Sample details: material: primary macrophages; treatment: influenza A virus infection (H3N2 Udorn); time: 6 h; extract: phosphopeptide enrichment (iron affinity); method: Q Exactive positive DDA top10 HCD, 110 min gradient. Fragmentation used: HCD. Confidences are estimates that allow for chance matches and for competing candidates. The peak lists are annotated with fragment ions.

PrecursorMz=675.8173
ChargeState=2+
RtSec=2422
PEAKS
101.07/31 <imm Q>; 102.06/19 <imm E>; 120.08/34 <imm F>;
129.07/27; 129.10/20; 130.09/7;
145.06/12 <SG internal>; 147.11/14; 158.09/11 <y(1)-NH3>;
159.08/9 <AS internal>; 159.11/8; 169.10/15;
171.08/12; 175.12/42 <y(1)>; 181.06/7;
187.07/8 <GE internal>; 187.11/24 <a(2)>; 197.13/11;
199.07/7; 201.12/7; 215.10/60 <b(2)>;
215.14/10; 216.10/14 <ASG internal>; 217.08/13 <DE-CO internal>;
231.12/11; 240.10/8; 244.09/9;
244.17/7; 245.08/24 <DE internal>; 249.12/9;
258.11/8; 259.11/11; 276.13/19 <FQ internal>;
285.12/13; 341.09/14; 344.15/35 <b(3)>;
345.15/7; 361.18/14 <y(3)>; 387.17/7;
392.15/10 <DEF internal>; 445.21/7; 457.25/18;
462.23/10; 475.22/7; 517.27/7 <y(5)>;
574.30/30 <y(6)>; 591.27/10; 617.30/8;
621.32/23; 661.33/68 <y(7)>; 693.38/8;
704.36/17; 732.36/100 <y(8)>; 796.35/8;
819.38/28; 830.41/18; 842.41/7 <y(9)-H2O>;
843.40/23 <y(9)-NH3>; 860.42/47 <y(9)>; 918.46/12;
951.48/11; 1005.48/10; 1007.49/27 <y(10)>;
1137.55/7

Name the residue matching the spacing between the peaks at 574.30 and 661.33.
The spacing of 87.03 matches serine (S), whose residue mass is 87.03.

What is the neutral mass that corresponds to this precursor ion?
By the relation M = (m/z − 1.00728) × 2, M is 1349.620 Da.

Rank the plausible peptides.
VDEFQASGGVGER [99%]
Looks chimeric with: GADTSVDLEETGR (2+), giving b(2) 129.07, b(3) 244.09, y(4) 462.23, y(5) 591.27, y(6) 704.36, y(7) 819.38, y(8) 918.46, y(9) 1005.48